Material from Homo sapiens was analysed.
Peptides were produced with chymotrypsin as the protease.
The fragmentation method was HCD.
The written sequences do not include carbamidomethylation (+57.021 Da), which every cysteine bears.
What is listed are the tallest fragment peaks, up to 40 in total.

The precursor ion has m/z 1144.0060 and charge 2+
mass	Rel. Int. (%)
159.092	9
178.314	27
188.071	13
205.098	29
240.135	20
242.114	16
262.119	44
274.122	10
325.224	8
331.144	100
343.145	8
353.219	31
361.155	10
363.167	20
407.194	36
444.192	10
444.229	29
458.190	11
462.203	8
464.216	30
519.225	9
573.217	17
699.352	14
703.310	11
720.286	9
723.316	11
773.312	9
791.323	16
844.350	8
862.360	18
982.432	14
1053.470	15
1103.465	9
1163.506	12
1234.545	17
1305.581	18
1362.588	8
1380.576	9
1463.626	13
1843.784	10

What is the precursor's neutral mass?
2285.997 Da = 2 × (m/z − 1.00728).

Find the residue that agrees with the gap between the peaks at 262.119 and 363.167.
The spacing of 101.048 matches threonine (T), whose residue mass is 101.048.

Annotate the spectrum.
m/z 159.09: Imm-W
m/z 205.10: y1
m/z 262.12: y2
m/z 274.12: CL internal
m/z 331.14: b3
m/z 343.15: TCV-H2O internal
m/z 361.16: TCV internal
m/z 363.17: y3
m/z 444.23: b4
m/z 458.19: PSASD internal
m/z 462.20: TTCV internal
m/z 464.22: y4
m/z 573.22: PSASDD internal
m/z 699.35: b7
m/z 723.32: y6
m/z 982.43: y9
m/z 1053.47: y10
m/z 1163.51: b11
m/z 1234.55: b12
m/z 1305.58: b13
m/z 1843.78: y18

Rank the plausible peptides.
{"AVCLPSASDDFAAGTTCVTTGW": "99%"}